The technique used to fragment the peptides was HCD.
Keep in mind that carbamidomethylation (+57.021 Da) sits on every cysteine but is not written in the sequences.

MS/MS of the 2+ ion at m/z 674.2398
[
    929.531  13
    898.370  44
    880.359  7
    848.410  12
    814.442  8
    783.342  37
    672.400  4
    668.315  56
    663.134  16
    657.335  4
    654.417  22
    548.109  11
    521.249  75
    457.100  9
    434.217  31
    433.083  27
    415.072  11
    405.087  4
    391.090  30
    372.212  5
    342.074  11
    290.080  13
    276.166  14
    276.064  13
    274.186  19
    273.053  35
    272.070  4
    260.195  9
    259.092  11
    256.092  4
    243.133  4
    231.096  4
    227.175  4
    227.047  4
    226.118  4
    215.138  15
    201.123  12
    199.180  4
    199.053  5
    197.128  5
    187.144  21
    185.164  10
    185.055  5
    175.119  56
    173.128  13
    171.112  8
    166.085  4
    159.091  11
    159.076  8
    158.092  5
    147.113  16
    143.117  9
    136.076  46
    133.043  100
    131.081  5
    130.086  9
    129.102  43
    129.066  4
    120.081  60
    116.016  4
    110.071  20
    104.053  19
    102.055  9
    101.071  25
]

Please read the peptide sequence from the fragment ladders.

A precursor at m/z 674.2398 with charge 2+ means a neutral mass of 1346.465 Da.

With water plus a proton (19.018) as the starting point, the y ladder from the C-terminus reads:
y1 175.119: +156.101 = R
y2 274.186: +99.067 = V
y3 434.217: +160.031 = C(+57.02)
y4 521.249: +87.032 = S
y5 668.315: +147.066 = F
y6 783.342: +115.027 = D
y7 898.370: +115.028 = D
Remainder from the last y ion to MH+: 449.10 = a gap, left open

The steps fix <449.10>DDFSCVR, where a mass stands for residues that they leave open.

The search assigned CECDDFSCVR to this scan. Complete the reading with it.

449.10 Da is C[+57.0215]EC[+57.0215], whose residues add up to 449.104.
The peptide's calculated mass is 1346.469 Da.

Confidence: very high, 99%
Annotated peaks: 102.055 [E immonium], 120.081 [F immonium], 133.043 [a1], 158.092 [y1-NH3], 175.119 [y1], 272.070 [b2-H2O], 274.186 [y2], 276.064 [internal-CD], 290.080 [b2], 391.090 [internal-CDD], 434.217 [y3], 521.249 [y4], 668.315 [y5], 783.342 [y6], 880.359 [y7-H2O], 898.370 [y7]